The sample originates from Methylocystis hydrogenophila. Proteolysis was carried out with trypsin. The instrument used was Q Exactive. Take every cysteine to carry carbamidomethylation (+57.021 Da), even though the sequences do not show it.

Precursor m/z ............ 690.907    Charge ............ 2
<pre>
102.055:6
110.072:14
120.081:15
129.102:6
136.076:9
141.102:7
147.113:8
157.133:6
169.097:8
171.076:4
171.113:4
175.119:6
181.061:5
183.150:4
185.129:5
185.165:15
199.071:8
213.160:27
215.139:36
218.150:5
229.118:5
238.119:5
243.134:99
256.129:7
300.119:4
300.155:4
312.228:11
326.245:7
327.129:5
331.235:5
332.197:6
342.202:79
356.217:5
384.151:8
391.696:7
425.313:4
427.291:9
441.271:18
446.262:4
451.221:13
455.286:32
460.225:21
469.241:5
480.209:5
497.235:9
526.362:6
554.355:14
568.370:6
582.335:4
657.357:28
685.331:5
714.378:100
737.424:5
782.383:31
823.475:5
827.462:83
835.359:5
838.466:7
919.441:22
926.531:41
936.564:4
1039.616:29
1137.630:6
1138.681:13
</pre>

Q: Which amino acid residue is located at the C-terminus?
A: K (lysine).

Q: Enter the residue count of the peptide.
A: 13 residues long.

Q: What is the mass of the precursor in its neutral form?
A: 1379.799 Da, the result of (m/z minus 1.00728) times 2.

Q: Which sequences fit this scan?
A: LEVLVLGPNDIAK
Est. probability: 0.99

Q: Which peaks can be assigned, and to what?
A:
102.06 → Imm-E
129.10 → y1-18
147.11 → y1
157.13 → int(IA-28)
171.11 → int(LG)
185.13 → int(IA)
185.17 → int(VL-28)
213.16 → int(VL)
215.14 → a2
218.15 → y2
229.12 → int(EV)
243.13 → b2
300.16 → int(DIA)
312.23 → int(VLV)
326.25 → int(LVL)
327.13 → int(PND)
331.24 → y3
342.20 → b3
384.15 → int(GPND)
425.31 → int(VLVL)
427.29 → a4
441.27 → int(EVLV)
446.26 → y4
455.29 → b4
526.36 → a5
554.36 → b5
657.36 → y6
714.38 → y7
827.46 → y8
926.53 → y9
1039.62 → y10
1138.68 → y11

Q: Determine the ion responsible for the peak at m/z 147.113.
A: m/z 147.113 corresponds to y1, i.e. the last residue (K), charge 1+.

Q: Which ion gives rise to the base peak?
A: Assignment for m/z 714.378: y7, i.e. the last 7 residues (GPNDIAK), charge 1+.